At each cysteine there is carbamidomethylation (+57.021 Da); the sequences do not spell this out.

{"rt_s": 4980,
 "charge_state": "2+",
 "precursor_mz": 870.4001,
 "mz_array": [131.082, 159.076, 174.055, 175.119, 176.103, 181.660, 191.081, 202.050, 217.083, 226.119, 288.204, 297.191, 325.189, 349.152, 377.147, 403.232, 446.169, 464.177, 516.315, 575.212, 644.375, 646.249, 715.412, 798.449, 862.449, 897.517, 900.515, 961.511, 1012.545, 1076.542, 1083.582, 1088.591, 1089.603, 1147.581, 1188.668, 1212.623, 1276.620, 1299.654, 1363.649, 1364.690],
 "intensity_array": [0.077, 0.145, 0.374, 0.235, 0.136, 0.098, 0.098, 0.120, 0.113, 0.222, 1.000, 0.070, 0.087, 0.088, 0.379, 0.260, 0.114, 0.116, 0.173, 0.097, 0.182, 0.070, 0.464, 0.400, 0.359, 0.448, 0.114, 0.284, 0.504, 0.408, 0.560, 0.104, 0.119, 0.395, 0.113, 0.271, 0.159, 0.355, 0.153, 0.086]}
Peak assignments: 175.119 [y1 +R], 288.204 [y2 +L], 403.232 [y3 +D], 516.315 [y4 +I], 644.375 [y5 +Q], 715.412 [y6 +A], 862.449 [y7 +M(ox)], 961.511 [y8 +V], 1076.542 [y9 +D], 1147.581 [y10 +A], 1276.620 [y11 +E], 1363.649 [y12 +S], 159.076 [b2 +TG], 377.147 [b3 +W(diox)], 464.177 [b4 +S], 798.449 [y7-CH4SO], 897.517 [y8-CH4SO], 1012.545 [y9-CH4SO], 1083.582 [y10-CH4SO], 1212.623 [y11-CH4SO], 1299.654 [y12-CH4SO], 446.169 [b4-H2O], 575.212 [b5-H2O], 646.249 [b6-H2O], 131.082 [a2], 349.152 [a3], 217.083 [internal SE]
Candidate sequences:
1. TGW(diox)SEADVM(ox)AQIDLR	90%
Elemental formula: C72H114N20O28S
Precursor error: +1.4 ppm
Explained intensity: 82%
Bond coverage: 13 of 14
Protein: Adenosine kinase (adoK, P9WID5)
Location: 206-220
Taxon: Mycobacterium tuberculosis
Order taken from the database: T1-G2

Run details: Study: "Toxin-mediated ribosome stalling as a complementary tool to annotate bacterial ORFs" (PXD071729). Sample from Mycobacterium tuberculosis H37Rv. Cleaved with trypsin. The instrument used was Orbitrap Eclipse.